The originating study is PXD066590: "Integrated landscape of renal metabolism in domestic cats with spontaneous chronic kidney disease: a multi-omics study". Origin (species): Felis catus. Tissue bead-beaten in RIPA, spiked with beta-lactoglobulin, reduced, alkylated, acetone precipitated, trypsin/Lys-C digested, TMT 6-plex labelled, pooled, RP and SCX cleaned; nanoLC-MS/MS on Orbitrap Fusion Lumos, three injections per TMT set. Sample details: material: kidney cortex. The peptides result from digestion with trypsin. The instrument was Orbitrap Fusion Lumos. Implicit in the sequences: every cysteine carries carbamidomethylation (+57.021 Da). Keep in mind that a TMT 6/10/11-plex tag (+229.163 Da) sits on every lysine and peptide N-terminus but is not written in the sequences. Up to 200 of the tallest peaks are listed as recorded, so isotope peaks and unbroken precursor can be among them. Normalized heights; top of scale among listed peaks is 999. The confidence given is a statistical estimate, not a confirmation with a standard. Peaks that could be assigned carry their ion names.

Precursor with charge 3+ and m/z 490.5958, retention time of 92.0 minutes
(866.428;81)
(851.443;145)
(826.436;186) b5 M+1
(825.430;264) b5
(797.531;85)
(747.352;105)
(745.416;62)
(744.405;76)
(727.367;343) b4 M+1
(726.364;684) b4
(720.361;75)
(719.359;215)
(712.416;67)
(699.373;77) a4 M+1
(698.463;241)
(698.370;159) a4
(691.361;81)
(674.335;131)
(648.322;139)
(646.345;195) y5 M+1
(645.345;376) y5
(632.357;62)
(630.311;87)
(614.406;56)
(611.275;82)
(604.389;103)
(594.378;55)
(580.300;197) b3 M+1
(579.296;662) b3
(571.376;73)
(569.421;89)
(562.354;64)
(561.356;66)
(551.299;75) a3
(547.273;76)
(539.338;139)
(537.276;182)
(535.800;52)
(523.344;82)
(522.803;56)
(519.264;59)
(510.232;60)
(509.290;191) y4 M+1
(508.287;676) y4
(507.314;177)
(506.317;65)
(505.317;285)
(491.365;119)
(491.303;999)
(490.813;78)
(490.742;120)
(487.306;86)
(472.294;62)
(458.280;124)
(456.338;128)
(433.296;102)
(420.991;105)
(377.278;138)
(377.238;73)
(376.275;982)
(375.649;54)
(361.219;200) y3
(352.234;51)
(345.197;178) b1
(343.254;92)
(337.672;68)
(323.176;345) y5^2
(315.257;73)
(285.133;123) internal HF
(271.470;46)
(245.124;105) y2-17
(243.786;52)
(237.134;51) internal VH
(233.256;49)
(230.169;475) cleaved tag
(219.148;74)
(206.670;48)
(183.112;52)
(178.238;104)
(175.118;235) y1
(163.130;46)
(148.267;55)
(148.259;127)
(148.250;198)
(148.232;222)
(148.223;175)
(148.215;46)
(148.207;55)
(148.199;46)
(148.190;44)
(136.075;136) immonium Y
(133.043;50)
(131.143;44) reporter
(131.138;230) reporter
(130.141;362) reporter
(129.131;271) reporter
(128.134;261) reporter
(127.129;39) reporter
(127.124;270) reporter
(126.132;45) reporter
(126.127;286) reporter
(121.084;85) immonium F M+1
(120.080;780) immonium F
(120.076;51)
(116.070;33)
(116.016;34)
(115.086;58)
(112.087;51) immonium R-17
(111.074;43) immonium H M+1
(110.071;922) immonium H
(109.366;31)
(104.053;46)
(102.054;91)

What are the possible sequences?
1. DYAFVHFVSR (confidence 0.99)
Probably co-isolated: LILEVHQFSR (3+), giving b2 at 456.34 | y4 at 537.28 | b3 at 569.42 | y5 at 674.34 | b4 at 698.46 | b5 at 797.53